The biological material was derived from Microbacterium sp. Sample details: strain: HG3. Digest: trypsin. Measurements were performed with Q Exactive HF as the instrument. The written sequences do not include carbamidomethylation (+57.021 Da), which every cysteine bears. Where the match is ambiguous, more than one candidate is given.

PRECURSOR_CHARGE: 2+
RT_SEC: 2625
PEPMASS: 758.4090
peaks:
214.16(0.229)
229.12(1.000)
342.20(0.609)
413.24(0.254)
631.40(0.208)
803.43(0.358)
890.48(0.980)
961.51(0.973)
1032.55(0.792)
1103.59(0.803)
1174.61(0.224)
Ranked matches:
1. DLLAAAASGDASAVRK (prob. 99%)
Modifications: none; Elemental formula: C63H110N20O23; Backbone bonds with an ion: 8 of 15; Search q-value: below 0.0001; Precursor neutral mass: 1514.803 Da
Fragment matches: 229.12 (b2); 342.20 (b3); 413.24 (b4); 631.40 (y6); 803.43 (y8); 890.48 (y9); 961.51 (y10); 1032.55 (y11); 1103.59 (y12); 1174.61 (y13)